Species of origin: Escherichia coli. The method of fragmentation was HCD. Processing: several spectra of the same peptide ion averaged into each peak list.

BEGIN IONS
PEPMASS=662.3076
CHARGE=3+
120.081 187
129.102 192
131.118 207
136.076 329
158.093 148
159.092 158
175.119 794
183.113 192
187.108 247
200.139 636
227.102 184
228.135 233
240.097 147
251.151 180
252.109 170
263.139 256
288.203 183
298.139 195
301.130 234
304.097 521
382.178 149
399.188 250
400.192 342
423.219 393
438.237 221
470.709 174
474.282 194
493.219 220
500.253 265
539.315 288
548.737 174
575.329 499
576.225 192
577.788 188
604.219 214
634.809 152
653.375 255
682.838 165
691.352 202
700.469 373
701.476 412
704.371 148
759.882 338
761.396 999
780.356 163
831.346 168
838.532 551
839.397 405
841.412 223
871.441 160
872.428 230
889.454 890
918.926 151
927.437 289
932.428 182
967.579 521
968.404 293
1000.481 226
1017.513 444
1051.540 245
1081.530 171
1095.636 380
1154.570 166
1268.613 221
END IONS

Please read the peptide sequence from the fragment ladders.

The precursor m/z of 662.3076 at charge 3+ translates to a neutral mass of 1983.901 Da.

From the C-terminus, the y series, with water plus one proton (19.018) as its origin:
y1 175.119: +156.101 = R
y2 288.203: +113.084 = L/I
y3 474.282: +186.079 = W
y4 575.329: +101.047 = T
y5 704.371: +129.042 = E
y6 761.396: +57.025 = G
y7 889.454: +128.058 = Q
y8 1017.513: +128.059 = Q
y9 1154.570: +137.057 = H
y10 1268.613: +114.043 = N
MH+ - last y ion: 716.30 = an unread stretch

b series, reading in from the N-terminus, initial value a proton (1.007):
b(n) 304.097: +303.090 = an unread stretch
b(n) 604.219: +300.122 = maybe H + Y, or N + W; order not shown
b(n) 831.346: +227.127 = maybe A + R, or L/I + N, or Q + V; order not shown
b(n) 968.404: +137.058 = H

Joining the ladders at b 604.219 and y 1268.613: 113.08 = L/I

What the steps support is [303.090 Da][300.122 Da]LNHQQGETWLR; they leave the rest open. Read L as L or I.

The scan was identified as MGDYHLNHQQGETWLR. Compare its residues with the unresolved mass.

303.090: MGD, 303.089 by calculation
300.122: YH, 300.122 by calculation
The peptide's calculated mass is 1983.901 Da.

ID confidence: 99%
Annotation: 136.076 is imm. Y; 158.093 is y1-NH3; 159.092 is imm. W; 175.119 is y1; 200.139 is internal LN-CO; 228.135 is internal LN; 251.151 is internal HL; 252.109 is internal NH; 288.203 is y2; 301.130 is internal YH; 304.097 is b3; 474.282 is y3; 500.253 is y8-H2O 2+; 548.737 is b9 2+; 575.329 is y4; 576.225 is a5; 577.788 is y9 2+; 604.219 is b5; 634.809 is y10 2+; 682.838 is y11-NH3 2+; 691.352 is y11 2+; 704.371 is y5; 759.882 is y12 2+; 761.396 is y6; 831.346 is b7; 841.412 is y13 2+; 871.441 is y7-H2O; 872.428 is y7-NH3; 889.454 is y7; 918.926 is y15-NH3 2+; 927.437 is y15 2+; 968.404 is b8; 1000.481 is y8-NH3; 1017.513 is y8; 1154.570 is y9; 1268.613 is y10